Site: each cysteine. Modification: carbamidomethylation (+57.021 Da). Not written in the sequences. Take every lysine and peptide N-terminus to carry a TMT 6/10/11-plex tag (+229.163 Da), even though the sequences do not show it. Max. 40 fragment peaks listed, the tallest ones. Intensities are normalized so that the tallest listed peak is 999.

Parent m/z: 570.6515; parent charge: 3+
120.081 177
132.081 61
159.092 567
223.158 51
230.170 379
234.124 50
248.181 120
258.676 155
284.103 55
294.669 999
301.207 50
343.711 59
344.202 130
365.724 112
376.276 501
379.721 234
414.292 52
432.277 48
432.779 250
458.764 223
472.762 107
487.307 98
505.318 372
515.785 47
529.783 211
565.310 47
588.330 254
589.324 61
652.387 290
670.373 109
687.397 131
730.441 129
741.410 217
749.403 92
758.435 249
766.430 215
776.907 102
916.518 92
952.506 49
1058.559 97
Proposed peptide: RSDVAWNFEK
Est. probability: 99%
Mods: only the fixed ones
Elemental formula: C72[13C]8H122N18[15N]2O21
Calculated monoisotopic mass: 1708.9302 Da
Cleavages seen: 7 of 9
Observed mass: 1708.933 Da
Order taken from the database: R1-D3
Ions assigned:
120.08	immonium F
159.09	immonium W
230.17	tag ion
294.67	b(3)^2
344.20	b(4)^2
376.28	y(1)
379.72	b(5)^2
472.76	b(6)^2
487.31	y(2)-18
505.32	y(2)
529.78	b(7)^2
588.33	b(3)
652.39	y(3)
670.37	b(4)-17
687.40	b(4)
730.44	a(5)
741.41	b(5)-17
749.40	y(4)-17
758.44	b(5)
766.43	y(4)
952.51	y(5)
1058.56	b(7)

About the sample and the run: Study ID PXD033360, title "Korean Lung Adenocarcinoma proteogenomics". Sampled organism(s): Homo sapiens. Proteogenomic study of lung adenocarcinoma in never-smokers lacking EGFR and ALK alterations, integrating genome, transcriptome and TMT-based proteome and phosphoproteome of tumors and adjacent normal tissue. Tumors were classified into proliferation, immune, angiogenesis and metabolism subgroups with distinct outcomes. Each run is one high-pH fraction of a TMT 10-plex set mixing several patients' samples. Digestion was done with trypsin. For these measurements the instrument was Q Exactive and fragmentation was done by HCD.